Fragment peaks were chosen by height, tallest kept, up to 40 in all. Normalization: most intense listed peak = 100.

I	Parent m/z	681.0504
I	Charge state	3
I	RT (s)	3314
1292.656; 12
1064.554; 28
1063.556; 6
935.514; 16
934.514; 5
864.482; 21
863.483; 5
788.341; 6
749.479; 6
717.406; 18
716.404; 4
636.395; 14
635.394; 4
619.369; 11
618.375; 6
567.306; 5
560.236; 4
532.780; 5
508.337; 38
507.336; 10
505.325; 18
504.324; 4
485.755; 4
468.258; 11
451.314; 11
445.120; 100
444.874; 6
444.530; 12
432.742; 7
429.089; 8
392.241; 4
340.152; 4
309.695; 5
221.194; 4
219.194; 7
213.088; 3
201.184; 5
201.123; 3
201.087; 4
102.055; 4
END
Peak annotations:
102.06 → E immonium
201.09 → AE internal
213.09 → PD internal
392.24 → b1
451.31 → y1
505.33 → b2
508.34 → y2
560.24 → PDFAE internal
619.37 → y3-17
636.40 → y3
717.41 → b4
749.48 → y4
864.48 → b5
935.51 → b6
1064.55 → b7
1292.66 → b9
Ranked matches: {"[+304.2054]-SLPDFAELDLQGK[+304.2054]": "99%"}
Mods: an iTRAQ 8-plex tag on the N-terminus and an iTRAQ 8-plex tag on K13 | Intensity explained: 48% | Backbone bonds with an ion: 10 of 12 | Order not shown by the fragments: P3-D4, L8-D9

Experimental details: Organism of origin: Rattus rattus. Sample details: material: INS-1E insulinoma cells; strain: INS-1E. The digesting enzyme was trypsin. The peptide ions were fragmented by HCD; the mass spectrometer was LTQ Orbitrap Velos.